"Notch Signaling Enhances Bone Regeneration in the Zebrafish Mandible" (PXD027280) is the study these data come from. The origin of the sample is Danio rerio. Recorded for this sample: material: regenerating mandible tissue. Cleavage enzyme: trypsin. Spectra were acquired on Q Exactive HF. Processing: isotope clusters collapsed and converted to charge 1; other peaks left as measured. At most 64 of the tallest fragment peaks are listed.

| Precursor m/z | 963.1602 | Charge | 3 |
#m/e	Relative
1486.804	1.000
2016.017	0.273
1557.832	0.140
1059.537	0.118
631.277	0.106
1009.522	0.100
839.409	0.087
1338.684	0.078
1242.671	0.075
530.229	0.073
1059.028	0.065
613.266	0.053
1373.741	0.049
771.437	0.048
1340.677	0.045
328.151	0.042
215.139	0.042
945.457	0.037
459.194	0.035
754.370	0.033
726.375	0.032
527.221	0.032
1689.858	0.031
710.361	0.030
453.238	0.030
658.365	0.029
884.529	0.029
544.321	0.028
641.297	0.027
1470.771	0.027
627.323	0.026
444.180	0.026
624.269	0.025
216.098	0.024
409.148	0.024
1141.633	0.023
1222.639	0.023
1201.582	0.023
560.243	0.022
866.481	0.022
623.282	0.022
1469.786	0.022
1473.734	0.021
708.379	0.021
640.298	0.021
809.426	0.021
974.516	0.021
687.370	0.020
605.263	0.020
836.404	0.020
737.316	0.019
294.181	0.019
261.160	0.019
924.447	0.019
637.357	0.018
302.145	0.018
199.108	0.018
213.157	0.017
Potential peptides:
1. GGNNTTLITPTEMAPFTEQLLNHLFK 0.90
PTMs: none | Elemental formula: C129H203N33O40S | Bond coverage: 12 of 25 | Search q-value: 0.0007 | Order not shown by the fragments: G1-T5, T6-I8, P10-M13, P15-F16, E18-Q19, H23-L24, F25-K26
Peak annotations:
199.11 TP internal
215.14 TL internal
216.10 NT internal
261.16 LF internal
294.18 y2
328.15 PTE internal
444.18 b5
527.22 b6-H2O
544.32 y4
640.30 b7-H2O
641.30 b7-NH3
658.37 y5
754.37 b8-NH3
771.44 y6
884.53 y7
1059.03 y18^2
1059.54 y18^2 iso1
1141.63 y9
1222.64 y21^2
1242.67 y10
1469.79 y12-NH3
1486.80 y12
1557.83 y13
2016.02 y17